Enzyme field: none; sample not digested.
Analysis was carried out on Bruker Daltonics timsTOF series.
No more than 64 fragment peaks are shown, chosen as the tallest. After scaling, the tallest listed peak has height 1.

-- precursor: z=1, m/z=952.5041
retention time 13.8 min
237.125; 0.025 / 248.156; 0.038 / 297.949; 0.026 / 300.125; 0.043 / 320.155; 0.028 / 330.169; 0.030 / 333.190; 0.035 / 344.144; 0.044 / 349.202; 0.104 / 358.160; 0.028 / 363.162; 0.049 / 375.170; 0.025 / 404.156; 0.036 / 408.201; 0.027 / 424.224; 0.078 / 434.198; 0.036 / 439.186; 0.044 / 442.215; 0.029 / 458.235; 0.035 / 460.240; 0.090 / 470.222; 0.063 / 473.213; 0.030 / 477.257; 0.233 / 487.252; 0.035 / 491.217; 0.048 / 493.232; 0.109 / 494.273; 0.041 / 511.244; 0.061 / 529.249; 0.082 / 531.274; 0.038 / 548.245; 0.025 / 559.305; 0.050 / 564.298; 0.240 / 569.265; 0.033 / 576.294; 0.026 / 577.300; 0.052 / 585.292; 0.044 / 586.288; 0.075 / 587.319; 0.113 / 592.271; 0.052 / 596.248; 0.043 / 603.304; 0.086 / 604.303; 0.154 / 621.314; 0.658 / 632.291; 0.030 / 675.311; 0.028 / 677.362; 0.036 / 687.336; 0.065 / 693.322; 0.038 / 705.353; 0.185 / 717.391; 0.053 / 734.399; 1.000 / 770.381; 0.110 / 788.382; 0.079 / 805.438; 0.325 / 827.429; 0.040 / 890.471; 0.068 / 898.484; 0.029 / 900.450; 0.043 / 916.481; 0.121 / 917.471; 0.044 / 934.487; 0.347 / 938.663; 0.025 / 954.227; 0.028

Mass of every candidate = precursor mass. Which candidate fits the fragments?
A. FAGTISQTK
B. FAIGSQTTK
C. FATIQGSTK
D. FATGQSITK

Option: B; peptide: FAIGSQTTK. The matched b and y ions number 6 for A, 9 for B, 5 for C and 6 for D.

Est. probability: 99%
Labelled peaks: 248.16 -> y(2); 349.20 -> y(3); 477.26 -> y(4); 564.30 -> y(5); 621.31 -> y(6); 734.40 -> y(7); 805.44 -> y(8); 604.30 -> b(6); 705.35 -> b(7); 460.24 -> y(4)-NH3; 603.30 -> y(6)-H2O; 717.39 -> y(7)-NH3; 458.24 -> b(5)-H2O; 586.29 -> b(6)-H2O; 687.34 -> b(7)-H2O; 788.38 -> b(8)-H2O; 677.36 -> a(7); 934.49 -> precursor-H2O